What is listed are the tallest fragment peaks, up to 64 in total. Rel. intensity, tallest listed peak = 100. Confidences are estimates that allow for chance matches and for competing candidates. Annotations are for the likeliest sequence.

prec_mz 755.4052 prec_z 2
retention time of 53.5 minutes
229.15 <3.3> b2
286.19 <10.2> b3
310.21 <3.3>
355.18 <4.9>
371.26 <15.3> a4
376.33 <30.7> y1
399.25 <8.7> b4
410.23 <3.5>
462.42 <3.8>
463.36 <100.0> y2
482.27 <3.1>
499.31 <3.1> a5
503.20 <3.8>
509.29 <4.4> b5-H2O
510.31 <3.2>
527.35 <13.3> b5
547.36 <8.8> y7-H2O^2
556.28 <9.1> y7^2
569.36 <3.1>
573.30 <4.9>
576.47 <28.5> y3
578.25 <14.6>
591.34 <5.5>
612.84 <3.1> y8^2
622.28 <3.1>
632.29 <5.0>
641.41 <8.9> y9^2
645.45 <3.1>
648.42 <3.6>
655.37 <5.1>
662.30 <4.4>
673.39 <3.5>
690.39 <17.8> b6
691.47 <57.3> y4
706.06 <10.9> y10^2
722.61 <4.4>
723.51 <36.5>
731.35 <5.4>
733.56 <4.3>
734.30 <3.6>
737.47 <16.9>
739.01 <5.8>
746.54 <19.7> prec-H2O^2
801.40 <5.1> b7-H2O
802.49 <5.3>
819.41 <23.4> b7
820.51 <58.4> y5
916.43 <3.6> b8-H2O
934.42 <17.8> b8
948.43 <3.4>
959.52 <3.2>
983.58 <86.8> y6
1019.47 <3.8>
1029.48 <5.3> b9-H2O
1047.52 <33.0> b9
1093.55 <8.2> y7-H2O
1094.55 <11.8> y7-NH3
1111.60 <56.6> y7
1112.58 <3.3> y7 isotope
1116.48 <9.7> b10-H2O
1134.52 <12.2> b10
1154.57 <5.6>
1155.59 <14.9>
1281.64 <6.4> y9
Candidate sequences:
- VEGIQYEDISK[TMT6plex] 99%
PTMs: a TMT 6/10/11-plex tag on K11
Molecular formula: C64[13C]4H109N14[15N]O23
Explained intensity: 78%
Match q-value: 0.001
Organism: Homo sapiens
Measured neutral mass: 1508.796 Da
Order taken from the database: none

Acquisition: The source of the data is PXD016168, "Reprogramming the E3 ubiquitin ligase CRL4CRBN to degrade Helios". Derived from Homo sapiens. Conditions of this sample: run type: fraction series; strain: Jurkat; material: cells; health: T-cell acute lymphoblastic leukemia cell line; time: 4 hours; tmt channels: vehicle (DMSO) x3, ALV1 1 µM, ALV2 1 µM; fraction: 6. Proteins were digested with trypsin. Which instrument and fragmentation? Orbitrap Fusion Lumos and CID. The fragment scans are low resolution (about ±0.5 m/z).